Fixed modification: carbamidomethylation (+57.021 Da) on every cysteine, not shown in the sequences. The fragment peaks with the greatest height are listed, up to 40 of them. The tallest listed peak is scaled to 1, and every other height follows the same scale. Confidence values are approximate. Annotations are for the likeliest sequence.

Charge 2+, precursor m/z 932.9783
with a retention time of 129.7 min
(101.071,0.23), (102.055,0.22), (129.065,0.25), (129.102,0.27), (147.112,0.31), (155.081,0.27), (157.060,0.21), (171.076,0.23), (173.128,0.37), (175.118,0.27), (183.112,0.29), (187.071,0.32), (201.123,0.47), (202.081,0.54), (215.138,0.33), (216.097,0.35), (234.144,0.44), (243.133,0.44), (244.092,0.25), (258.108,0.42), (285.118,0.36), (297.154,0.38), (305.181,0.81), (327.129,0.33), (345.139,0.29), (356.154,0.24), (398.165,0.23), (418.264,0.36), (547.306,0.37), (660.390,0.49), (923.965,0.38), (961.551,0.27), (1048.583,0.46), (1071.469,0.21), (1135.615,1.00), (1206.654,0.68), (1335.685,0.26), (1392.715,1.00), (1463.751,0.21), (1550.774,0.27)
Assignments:
| m/z | ion |
|---|---|
| 147.112 | y(1) |
| 234.144 | y(2) |
| 305.181 | y(3) |
| 418.264 | y(4) |
| 547.306 | y(5) |
| 660.390 | y(6) |
| 961.551 | y(9) |
| 1048.583 | y(10) |
| 1135.615 | y(11) |
| 1206.654 | y(12) |
| 1335.685 | y(13) |
| 1392.715 | y(14) |
| 1463.751 | y(15) |
| 1550.774 | y(16) |
| 201.123 | b(2) |
| 129.102 | y(1)-18 |
| 183.112 | b(2)-18 |
| 297.154 | b(3)-18 |
| 173.128 | a(2) |
| 923.965 | precursor-18(2+) |
| 101.071 | internal AG-28 |
| 129.065 | internal AG |
| 187.071 | internal GE |
| 202.081 | internal NS |
| 215.138 | internal TI |
| 216.097 | internal TN |
| 243.133 | internal LE |
| 258.108 | internal AGE |
| 345.139 | internal SAGE |
| 102.055 | imm E |
Leading candidate: VTNSAGEASSSTILEIASK
Estimated confidence: confident, 99%
Next best: nothing close
Modifications: none
Chemical formula: C77H133N21O32
Monoisotopic mass: 1863.9426 Da
Error: -0.3 ppm
Bonds covered: 15 of 18
Organism: Brugia malayi
Precursor neutral mass: 1863.942 Da

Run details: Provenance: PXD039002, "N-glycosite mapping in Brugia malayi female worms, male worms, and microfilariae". The sample was sourced from Brugia malayi. Recorded for this sample: material: whole worms; time: adult male; treatment: PNGase F deglycosylation in 18O water; extract: total tryptic peptides (no enrichment). Digestion enzyme: trypsin. For these measurements the instrument was Q Exactive.